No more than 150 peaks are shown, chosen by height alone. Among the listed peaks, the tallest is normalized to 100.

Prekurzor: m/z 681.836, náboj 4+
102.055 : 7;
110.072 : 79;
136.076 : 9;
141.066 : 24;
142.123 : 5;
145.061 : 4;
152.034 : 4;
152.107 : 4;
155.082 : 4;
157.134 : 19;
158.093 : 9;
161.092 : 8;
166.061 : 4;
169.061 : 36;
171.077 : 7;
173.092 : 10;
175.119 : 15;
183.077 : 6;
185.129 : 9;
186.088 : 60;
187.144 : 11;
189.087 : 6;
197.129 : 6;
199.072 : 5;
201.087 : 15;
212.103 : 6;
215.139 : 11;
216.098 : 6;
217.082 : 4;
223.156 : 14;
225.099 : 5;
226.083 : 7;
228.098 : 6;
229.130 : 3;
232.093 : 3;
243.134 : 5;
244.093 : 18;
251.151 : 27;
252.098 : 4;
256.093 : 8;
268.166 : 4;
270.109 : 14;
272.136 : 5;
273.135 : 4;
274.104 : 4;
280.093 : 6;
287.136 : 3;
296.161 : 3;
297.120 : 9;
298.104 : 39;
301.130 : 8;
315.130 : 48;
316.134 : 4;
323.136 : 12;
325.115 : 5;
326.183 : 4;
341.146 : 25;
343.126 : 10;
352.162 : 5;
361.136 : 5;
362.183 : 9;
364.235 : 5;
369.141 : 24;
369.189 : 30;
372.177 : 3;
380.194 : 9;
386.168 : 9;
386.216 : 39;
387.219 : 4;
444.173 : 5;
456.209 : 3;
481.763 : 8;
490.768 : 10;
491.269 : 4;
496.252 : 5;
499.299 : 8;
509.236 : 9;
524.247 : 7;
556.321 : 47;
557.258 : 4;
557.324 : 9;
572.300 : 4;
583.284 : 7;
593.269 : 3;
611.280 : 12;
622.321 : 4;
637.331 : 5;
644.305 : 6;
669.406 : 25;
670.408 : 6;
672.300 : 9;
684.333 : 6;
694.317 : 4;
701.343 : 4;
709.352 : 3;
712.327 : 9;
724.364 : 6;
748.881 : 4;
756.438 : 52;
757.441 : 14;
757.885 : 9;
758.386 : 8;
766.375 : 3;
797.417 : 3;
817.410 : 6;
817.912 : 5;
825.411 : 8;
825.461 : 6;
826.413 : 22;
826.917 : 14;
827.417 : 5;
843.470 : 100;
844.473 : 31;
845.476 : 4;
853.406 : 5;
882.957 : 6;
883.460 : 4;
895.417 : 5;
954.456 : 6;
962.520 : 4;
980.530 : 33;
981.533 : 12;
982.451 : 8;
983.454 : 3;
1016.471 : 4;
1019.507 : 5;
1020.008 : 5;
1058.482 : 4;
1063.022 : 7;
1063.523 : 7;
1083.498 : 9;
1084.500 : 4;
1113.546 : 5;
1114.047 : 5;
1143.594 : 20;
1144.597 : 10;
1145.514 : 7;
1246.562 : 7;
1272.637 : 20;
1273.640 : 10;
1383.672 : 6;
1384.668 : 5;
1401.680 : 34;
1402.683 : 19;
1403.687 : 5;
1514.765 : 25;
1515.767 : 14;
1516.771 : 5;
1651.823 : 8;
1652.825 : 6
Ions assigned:
- 175.119: y1 +R
- 386.216: y3 +PN
- 499.299: y4 +L
- 556.321: y5 +G
- 669.406: y6 +L
- 756.438: y7 +S
- 843.470: y8 +S
- 980.530: y9 +H
- 490.768: y9^2+
- 1143.594: y10 +Y
- 572.300: y10^2+
- 1272.637: y11 +E
- 1401.680: y12 +E
- 701.343: y12^2+
- 1514.765: y13 +L
- 757.885: y13^2+
- 1651.823: y14 +H
- 826.413: y14^2+
- 882.957: y15^2+ +L
- 1019.507: y18^2+ +GSE
- 1063.022: y19^2+ +S
- 1113.546: y20^2+ +T
- 186.088: b2 +AN
- 315.130: b3 +E
- 386.168: b4 +A
- 272.136: y2-17
- 369.189: y3-17
- 825.461: y8-18
- 962.520: y9-18
- 481.763: y9-18^2+
- 1383.672: y12-18
- 748.881: y13-18^2+
- 817.410: y14-18^2+
- 169.061: b2-17
- 297.120: b3-18
- 298.104: b3-17
- 369.141: b4-17
- 158.093: a2
- 287.136: a3
- 145.061: int. SG
- 157.134: int. AL-28
- 161.092: int. TS-28
- 171.077: int. TS-18
- 173.092: int. EA-28
- 183.077: int. EA-18
- 185.129: int. AL
- 187.144: int. LT-28
- 189.087: int. TS
- 197.129: int. LT-18
- 199.072: int. SE-18
- 201.087: int. EA
- 212.103: int. PN
- 215.139: int. LT
- 216.098: int. NE-28
- 217.082: int. SE
- 223.156: int. LH-28
- 225.099: int. HS
- 226.083: int. NE-18
- 232.093: int. SGS
- 243.134: int. EL
- 244.093: int. NE
- 251.151: int. LH
- 256.093: int. GSE-18
- 268.166: int. GLP
- 273.135: int. YH-28
- 274.104: int. GSE
- 301.130: int. YH
- 361.136: int. SGSE
- 362.183: int. ELH-18
- 364.235: int. LHL
- 372.177: int. LEE
- 380.194: int. ELH
- 509.236: int. HLEE
- 102.055: E immonium
- 110.072: H immonium
- 136.076: Y immonium
- 316.134: b3 13C
- 387.219: y3 13C
- 491.269: y9^2+ 13C
- 557.324: y5 13C
- 670.408: y6 13C
- 757.441: y7 13C
- 758.386: y13^2+ 13C
- 817.912: y14-18^2+ 13C
- 826.917: y14^2+ 13C
- 827.417: y14^2+ 13C2
- 844.473: y8 13C
- 845.476: y8 13C2
- 883.460: y15^2+ 13C
- 981.533: y9 13C
- 1020.008: y18^2+ 13C
- 1063.523: y19^2+ 13C
- 1114.047: y20^2+ 13C
- 1144.597: y10 13C
- 1273.640: y11 13C
- 1384.668: y12-18 13C
- 1402.683: y12 13C
- 1403.687: y12 13C2
- 1515.767: y13 13C
- 1516.771: y13 13C2
- 1652.825: y14 13C
Possible sequences:
1. ANEALTSGSELHLEEYHSSLGLPNR, 99%
Modifications: none; Molecular formula: C116H182N34O42; Calculated mass: 2723.3151 Da; Cleavages seen: 20 of 24; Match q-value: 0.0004

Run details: The biological material was derived from Scylla paramamosain. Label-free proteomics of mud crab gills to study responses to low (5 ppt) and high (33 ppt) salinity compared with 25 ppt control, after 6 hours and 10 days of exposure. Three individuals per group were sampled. Proteins were cut into peptides with trypsin. Spectra were recorded on Orbitrap Fusion Lumos using HCD fragmentation.